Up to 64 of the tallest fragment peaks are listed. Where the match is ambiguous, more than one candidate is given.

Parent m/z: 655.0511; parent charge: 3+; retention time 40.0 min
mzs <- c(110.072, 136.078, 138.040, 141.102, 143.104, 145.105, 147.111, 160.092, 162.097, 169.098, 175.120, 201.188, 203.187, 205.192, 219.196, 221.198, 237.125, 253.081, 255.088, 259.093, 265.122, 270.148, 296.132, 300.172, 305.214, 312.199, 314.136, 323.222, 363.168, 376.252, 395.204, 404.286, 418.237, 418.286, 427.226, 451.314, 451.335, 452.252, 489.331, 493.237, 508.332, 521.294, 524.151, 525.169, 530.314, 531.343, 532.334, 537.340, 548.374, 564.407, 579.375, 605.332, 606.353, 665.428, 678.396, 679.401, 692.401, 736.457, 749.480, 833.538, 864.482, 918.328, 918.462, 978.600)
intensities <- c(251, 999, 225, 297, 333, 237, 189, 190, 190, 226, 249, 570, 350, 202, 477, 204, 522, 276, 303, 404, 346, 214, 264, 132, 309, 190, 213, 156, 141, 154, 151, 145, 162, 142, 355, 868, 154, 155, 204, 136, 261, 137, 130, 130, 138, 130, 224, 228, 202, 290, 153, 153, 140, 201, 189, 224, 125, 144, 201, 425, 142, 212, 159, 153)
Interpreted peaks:
mz,ion
451.314,y1 +K[+304.2054]
564.407,y2 +L
833.538,y5 +PAT
736.457,y11(2+)
265.122,b2 +TY
605.332,b5 +LNL
918.462,b8 +PSE
237.125,a2
270.148,internal PAT
314.136,internal PSE
136.078,Imm-Y
305.214,tag ion
Rank 1: TYLNLPSEIVPATLK[+304.2054], very strong, 99%
Modified residues: an iTRAQ 8-plex tag on K15
Calculated mass: 1962.1344 Da
Share of listed intensity explained: 29%
Backbone bonds with an ion: 7 of 14
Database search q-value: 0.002
Observed mass: 1962.131 Da
Residues the ladder does not order: T1-Y2, L3-N4, P6-E8, I9-V10, P11-T13

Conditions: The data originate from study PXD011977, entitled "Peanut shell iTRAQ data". Species of origin: Arachis hypogaea. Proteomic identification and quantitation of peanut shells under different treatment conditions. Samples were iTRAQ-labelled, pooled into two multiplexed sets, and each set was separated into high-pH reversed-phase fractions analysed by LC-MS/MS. Conditions of this sample: run type: fraction series; material: shell; extract: high-pH reversed-phase peptide fraction; itraq channels: mixed treatment conditions. Proteins were digested with trypsin. Spectrometer: TripleTOF 5600.